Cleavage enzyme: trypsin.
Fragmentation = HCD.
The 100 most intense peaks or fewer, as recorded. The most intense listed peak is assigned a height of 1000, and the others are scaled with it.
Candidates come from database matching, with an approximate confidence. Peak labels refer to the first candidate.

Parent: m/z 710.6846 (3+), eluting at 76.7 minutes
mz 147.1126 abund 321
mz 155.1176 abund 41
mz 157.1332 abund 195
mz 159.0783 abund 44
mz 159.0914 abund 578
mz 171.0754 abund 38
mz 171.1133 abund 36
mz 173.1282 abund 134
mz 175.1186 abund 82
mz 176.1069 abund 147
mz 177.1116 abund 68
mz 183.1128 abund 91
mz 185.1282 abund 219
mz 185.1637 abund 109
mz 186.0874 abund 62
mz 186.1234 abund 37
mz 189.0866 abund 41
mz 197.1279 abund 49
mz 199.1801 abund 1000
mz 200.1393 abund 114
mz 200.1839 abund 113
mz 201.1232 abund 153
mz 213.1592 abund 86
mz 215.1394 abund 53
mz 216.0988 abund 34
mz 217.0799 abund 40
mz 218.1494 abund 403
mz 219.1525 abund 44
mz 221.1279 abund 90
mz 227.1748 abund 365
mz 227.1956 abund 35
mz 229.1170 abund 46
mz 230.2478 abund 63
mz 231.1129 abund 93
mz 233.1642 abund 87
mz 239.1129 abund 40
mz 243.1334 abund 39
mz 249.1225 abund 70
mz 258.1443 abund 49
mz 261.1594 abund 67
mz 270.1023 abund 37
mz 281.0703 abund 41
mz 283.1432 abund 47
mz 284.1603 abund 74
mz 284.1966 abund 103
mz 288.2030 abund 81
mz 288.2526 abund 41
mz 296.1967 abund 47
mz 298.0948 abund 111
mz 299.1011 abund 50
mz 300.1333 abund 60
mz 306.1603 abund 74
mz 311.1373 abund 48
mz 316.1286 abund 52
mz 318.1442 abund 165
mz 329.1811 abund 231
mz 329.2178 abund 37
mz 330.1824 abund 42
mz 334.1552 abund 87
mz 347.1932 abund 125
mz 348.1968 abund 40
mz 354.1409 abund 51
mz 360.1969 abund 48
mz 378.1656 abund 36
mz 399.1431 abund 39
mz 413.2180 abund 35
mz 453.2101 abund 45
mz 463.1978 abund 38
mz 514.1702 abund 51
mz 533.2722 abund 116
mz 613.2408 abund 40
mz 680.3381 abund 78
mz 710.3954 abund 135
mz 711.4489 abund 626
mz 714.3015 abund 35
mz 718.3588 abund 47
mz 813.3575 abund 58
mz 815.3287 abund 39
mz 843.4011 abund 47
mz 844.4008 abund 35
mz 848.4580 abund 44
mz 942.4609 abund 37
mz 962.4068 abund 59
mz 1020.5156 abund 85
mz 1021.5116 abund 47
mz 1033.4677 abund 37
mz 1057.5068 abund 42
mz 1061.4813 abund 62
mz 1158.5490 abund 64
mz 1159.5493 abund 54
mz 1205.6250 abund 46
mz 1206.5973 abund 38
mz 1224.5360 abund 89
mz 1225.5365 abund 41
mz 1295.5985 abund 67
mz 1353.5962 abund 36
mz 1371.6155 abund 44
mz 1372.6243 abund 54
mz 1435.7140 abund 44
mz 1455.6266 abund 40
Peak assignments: y1 at 147.11; y2 at 218.15; y3 at 347.19; y4 at 533.27; y5 at 680.34; y6 at 843.40; y7 at 942.46; y8 at 1057.51; y9 at 1158.55; y10 at 1295.60; y11 at 1455.63; b2 at 227.17; y2-H2O at 200.14; y2-NH3 at 201.12; y3-H2O at 329.18; a2 at 199.18; internal TS-H2O at 171.08; internal TS at 189.09; internal TD at 217.08; internal FT-CO at 221.13; internal FT-H2O at 231.11; internal LF-CO at 233.16; internal HT at 239.11; internal FT at 249.12; internal LF at 261.16; internal C[Carbamidomethyl]H-CO at 270.10; internal YF-CO at 283.14; internal C[Carbamidomethyl]H at 298.09; internal FW-CO at 306.16; internal YF at 311.14; internal WE at 316.13; internal FW at 334.16; internal HTD at 354.14; internal DVY at 378.17; internal C[Carbamidomethyl]HT at 399.14; internal HTDV at 453.21; internal FWE at 463.20; internal C[Carbamidomethyl]HTD at 514.17; imm. W at 159.09; a2 isotope at 200.18; y2 isotope at 219.15; internal C[Carbamidomethyl]H isotope at 299.10; y3-H2O isotope at 330.18; y3 isotope at 348.20; y6 isotope at 844.40; y9 isotope at 1159.55
Putative peptide: ILFTSLC[Carbamidomethyl]HTDVYFWEAK
Certainty: 99%
Lower-ranked matches: none close
Elemental formula: C101H144N22O27S | Calculated monoisotopic mass: 2129.0292 Da | Error: +1.3 ppm | Intensity explained: 57% | Bond coverage: 12 of 16